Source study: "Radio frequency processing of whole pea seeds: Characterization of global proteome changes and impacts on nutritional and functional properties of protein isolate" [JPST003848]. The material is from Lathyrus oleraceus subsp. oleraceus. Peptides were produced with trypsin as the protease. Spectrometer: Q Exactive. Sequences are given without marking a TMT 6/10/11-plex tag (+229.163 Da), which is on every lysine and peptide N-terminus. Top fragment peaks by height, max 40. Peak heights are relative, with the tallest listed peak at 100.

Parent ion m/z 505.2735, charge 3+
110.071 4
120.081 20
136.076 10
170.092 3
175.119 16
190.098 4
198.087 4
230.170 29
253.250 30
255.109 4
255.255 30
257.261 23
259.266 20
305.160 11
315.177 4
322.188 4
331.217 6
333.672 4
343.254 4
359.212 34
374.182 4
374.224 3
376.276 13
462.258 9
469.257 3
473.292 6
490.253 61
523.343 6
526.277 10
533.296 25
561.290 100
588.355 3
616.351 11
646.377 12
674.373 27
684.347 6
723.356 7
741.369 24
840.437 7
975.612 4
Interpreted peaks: 175.119 = y1+; 322.188 = y2+; 469.257 = y3+; 526.277 = y4+; 684.347 = y6+; 741.369 = y7+; 840.437 = y8+; 359.212 = b1+; 490.253 = b2+; 561.290 = b3+; 674.373 = b4+; 305.160 = y2-NH3+; 333.672 = y6-H2O++; 723.356 = y7-H2O+; 331.217 = a1+; 462.258 = a2+; 533.296 = a3+; 646.377 = a4+; 120.081 = imm(F); 230.170 = whole tag
Shortlist:
1) EMAIVGGTGFFR 99%
Modifications: only the fixed ones; Monoisotopic mass: 1512.7962 Da; Mass error: +1.6 ppm; Share of listed intensity explained: 68%; Bonds covered: 10 of 11; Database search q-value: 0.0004; Protein match: Dirigent protein (KIW84_055998, A0A9D5AKH9); Position in protein: 142-153; Residues the ladder does not order: G7-T8